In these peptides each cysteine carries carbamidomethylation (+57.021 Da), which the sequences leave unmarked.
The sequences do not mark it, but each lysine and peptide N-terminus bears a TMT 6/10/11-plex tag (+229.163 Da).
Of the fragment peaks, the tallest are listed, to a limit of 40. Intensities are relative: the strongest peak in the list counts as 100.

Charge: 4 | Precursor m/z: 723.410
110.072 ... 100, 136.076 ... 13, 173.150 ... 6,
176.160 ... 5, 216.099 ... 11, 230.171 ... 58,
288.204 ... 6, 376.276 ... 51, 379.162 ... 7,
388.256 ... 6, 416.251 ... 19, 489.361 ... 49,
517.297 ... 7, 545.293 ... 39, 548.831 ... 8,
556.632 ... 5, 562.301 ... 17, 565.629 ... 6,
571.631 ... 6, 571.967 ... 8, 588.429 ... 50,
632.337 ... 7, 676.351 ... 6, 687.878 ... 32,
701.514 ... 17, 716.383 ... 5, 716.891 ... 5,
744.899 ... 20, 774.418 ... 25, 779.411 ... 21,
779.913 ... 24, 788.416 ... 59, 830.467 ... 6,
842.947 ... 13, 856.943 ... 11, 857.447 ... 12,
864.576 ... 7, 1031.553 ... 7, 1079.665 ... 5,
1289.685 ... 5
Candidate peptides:
1. WEPPKYDGGSHVTNYIVLK: 0.99
Modified residues: only the fixed ones; Elemental formula: C127[13C]12H211N28[15N]3O35; Matched intensity: 87%; Bond coverage: 14 of 18; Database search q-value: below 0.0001; Taxon: Mus musculus; Precursor neutral mass: 2889.611 Da
Peak labels: 110.07 [immonium H], 788.42 [b10^2+], 230.17 [tag ion], 376.28 [y1], 588.43 [y3], 489.36 [y2], 545.29 [b2], 687.88 [b7^2+], 779.91 [b10-18^2+ isotope], 779.41 [b10-18^2+], 744.90 [b9^2+], 416.25 [b1], 701.51 [y4], 136.08 [immonium Y], 857.45 [b11^2+ isotope], 216.10 [int(TN)], 856.94 [b11^2+], 571.97 [b11^3+ isotope], 548.83 [b5^2+], 379.16 [int(TNY)], 517.30 [a2], 864.58 [y5], 571.63 [b11^3+], 676.35 [b14^3+], 830.47 [int(PPKYD)], 388.26 [a1], 1079.67 [y7], 716.89 [b8^2+ isotope], 716.38 [b8^2+]

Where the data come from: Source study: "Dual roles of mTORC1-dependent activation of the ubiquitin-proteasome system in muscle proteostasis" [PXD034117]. Taxonomy: Mus musculus. Sample conditions: material: skeletal muscle. The peptides result from digestion with trypsin. The instrument in this experiment was Q Exactive HF.